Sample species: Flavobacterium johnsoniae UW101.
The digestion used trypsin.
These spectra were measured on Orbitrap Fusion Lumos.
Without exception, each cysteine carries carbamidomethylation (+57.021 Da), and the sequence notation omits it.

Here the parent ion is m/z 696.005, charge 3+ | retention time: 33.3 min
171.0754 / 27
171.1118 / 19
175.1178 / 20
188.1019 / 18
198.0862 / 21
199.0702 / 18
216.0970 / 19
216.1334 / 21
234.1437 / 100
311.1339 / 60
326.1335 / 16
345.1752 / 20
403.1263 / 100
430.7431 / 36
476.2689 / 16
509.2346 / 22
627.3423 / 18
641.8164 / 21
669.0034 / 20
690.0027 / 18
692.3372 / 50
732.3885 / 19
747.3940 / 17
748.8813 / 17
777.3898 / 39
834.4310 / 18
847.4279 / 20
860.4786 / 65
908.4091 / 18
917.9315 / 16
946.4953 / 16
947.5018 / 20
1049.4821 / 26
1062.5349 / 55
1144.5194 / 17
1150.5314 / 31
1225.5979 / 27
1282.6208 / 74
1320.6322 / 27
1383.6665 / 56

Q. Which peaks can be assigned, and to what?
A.
* 234.14 = y2+ +SK
* 476.27 = y4+ +IE
* 747.39 = y6+ +RD
* 860.48 = y7+ +L
* 430.74 = y7++
* 1062.53 = y9+ +SD
* 1225.60 = y10+ +Y
* 1282.62 = y11+ +G
* 641.82 = y11++
* 1383.67 = y12+ +T
* 692.34 = y12++
* 748.88 = y13++ +L
* 777.39 = y14++ +G
* 216.10 = b2+ +QS
* 216.13 = y2-H2O+
* 345.18 = y3-H2O+
* 198.09 = b2-H2O+
* 199.07 = b2-NH3+
* 403.13 = b4-NH3+
* 917.93 = b17-H2O++
* 188.10 = a2+
* 690.00 = p-H2O+++
* 171.11 = int. LG

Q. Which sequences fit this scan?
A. QSGM[Oxidation]LGLTGYSDLRDIESK
Chance of being right: 99%